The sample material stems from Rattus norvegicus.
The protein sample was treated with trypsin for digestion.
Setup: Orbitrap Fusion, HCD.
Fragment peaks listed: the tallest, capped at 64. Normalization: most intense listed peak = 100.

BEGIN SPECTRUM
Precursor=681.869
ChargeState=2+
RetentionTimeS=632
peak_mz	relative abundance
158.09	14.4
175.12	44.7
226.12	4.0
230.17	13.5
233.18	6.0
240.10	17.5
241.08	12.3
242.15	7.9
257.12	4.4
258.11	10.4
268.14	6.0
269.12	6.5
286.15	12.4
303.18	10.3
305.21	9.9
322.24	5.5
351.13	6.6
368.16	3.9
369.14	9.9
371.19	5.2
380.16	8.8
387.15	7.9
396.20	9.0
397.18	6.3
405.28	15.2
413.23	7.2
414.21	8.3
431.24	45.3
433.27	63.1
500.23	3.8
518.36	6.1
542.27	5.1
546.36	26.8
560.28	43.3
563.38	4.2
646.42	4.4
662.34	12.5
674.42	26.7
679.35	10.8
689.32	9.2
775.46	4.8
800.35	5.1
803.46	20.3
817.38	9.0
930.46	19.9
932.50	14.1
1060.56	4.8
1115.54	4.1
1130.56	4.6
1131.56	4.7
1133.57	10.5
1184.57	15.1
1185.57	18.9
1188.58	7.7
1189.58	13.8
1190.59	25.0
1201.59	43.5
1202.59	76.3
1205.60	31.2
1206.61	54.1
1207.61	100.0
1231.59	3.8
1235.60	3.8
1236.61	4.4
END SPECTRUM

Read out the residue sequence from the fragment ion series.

The precursor appears at m/z 681.869 with charge 2+; its neutral mass is 1361.723 Da.

With water plus a proton (19.018) as the starting point, the y ladder from the C-terminus reads:
y1 175.12: +156.10 = R
y2 303.18: +128.06 = Q
y3 431.24: +128.06 = Q
y4 560.28: +129.04 = E
y5 689.32: +129.04 = E
y6 817.38: +128.06 = Q
y7 930.46: +113.08 = L/I
Final y -> MH+: 432.27 = Q with the terminal +304.21

The b ladder begins at 1.007 (a proton) and is read from the N-terminus:
b1 433.27: +432.26 = Q with the terminal +304.21
b2 546.36: +113.09 = L/I
b3 674.42: +128.06 = Q
b4 803.46: +129.04 = E
b5 932.50: +129.04 = E
b6 1060.56: +128.06 = Q
The last b ion falls 284.16 short of MH+ minus water, which corresponds to possibly Q + R

The sequence assigned to this spectrum is (+304.21)-QLQEEQQR, and its computed mass is 1361.722 Da. The steps do not tell L from I, so the letters chosen there are not shown by the ladders.

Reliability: very strong
Annotated peaks:
433.27  b1
431.24  y3
175.12  y1
560.28  y4
546.36  b2
674.42  b3
803.46  b4
930.46  y7
405.28  a1
158.09  y1-NH3
932.50  b5
286.15  y2-NH3
303.18  y2
305.21  intact tag
369.14  internal-QEE-H2O
689.32  y5
817.38  y6
414.21  y3-NH3
387.15  internal-QEE
413.23  y3-H2O
518.36  a2
371.19  internal-LQE
542.27  y4-H2O
800.35  y6-NH3
775.46  a4
1060.56  b6
646.42  a3
500.23  internal-LQEE